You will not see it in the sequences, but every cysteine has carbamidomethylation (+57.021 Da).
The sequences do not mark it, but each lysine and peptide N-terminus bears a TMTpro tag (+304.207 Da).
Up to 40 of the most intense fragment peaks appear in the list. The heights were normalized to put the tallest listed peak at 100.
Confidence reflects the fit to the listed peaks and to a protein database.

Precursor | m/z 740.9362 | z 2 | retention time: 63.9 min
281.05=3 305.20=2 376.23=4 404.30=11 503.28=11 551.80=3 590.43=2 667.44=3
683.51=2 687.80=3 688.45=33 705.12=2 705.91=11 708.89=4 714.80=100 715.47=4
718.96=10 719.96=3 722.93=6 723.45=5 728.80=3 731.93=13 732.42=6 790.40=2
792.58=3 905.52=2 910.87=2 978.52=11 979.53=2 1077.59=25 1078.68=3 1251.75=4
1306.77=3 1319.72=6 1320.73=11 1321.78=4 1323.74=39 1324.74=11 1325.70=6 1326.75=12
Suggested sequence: VVSTTLNTVSR
Est. probability: 0.99
Alternatives: none found
PTMs: only the fixed ones
Monoisotopic mass: 1479.8581 Da
Error: -0.2 ppm
Bond coverage: 7 of 10
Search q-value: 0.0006
From protein: Hydrolase, putative (KY5_6755c, A0A291QJZ1)
Protein positions: 7-17
Protein's organism: Streptomyces formicae
Neutral mass: 1479.858 Da
Order not fixed by the main ion series: N7-S10
Assignments:
281.05=3(?) 305.20=2(?) 376.23=4(a1) 404.30=11(b1) 503.28=11(b2) 551.80=3(?) 590.43=2(b3) 667.44=3(?)
683.51=2(?) 687.80=3(?) 688.45=33(?) 705.12=2(?) 705.91=11(?) 708.89=4(?) 714.80=100(?) 715.47=4(?)
718.96=10(?) 719.96=3(?) 722.93=6(?) 723.45=5(?) 728.80=3(?) 731.93=13(parent-H2O++) 732.42=6(?) 790.40=2(y7)
792.58=3(b5) 905.52=2(b6) 910.87=2(?) 978.52=11(y9) 979.53=2(y9 isotope) 1077.59=25(y10) 1078.68=3(y10 isotope) 1251.75=4(?)
1306.77=3(b10) 1319.72=6(?) 1320.73=11(?) 1321.78=4(?) 1323.74=39(?) 1324.74=11(?) 1325.70=6(?) 1326.75=12(?)

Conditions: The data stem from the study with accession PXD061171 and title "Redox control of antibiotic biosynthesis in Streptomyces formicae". Source species: Streptomyces formicae. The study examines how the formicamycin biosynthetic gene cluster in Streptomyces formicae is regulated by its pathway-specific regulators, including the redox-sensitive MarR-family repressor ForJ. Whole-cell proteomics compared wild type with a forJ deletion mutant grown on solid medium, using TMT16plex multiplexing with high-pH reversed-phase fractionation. Sample details: material: whole-cell biomass; medium: SFM agar; time: 5 days growth. Enzyme: trypsin. Instrument = Orbitrap Eclipse; fragmentation = CID. Fragments were measured at unit resolution, so match them within 0.5 m/z.